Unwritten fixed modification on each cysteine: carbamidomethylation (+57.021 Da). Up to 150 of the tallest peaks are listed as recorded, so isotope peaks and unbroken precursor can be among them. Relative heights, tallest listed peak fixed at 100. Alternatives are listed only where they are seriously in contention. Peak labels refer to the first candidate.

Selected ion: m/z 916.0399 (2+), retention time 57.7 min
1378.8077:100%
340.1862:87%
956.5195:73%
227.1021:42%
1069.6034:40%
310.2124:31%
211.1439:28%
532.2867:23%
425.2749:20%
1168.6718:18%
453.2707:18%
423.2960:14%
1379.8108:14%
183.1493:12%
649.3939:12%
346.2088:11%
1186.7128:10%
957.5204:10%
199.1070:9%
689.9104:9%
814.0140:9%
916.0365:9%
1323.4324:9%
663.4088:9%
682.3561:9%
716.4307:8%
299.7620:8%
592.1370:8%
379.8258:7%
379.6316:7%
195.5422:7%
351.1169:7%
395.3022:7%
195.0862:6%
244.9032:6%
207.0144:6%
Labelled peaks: a2 (183.1493); internal-PE-CO (199.1070); b2 (211.1439); internal-PE (227.1021); internal-PLV (310.2124); b3 (340.1862); y3 (346.2088); internal-LPLV (423.2960); a4 (425.2749); b4 (453.2707); y4 (532.2867); internal-PELPLV (649.3939); b6 (663.4088); internal-PDVIWA (682.3561); y12++ (689.9104); prec++ (916.0365); y8 (956.5195); y8 13C (957.5204); y9 (1069.6034); y10 (1168.6718); b11 (1186.7128); y12 (1378.8077); y12 13C (1379.8108)
Peptide call: IPELPLVIPDVIWAQK
Conf.: secure, 99%
PTMs: none; Error: -0.1 ppm; Explained intensity: 87%; Backbone bonds with an ion: 9 of 15; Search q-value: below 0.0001; Protein: ABC1 atypical kinase-like domain-containing protein (CTHT_0062970, G0SE96); Organism: Chaetomium thermophilum; Neutral mass: 1830.065 Da; Order not fixed by the main ion series: I1-P2, P5-L6, P9-V11, A14-K16

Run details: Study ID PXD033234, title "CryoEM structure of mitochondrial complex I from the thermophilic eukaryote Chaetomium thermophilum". Sample source (organism): Thermochaetoides thermophila. Recorded for this sample: material: purified mitochondrial complex I. Cleavage enzyme: trypsin. Instrument and fragmentation method: Orbitrap Fusion Lumos, HCD.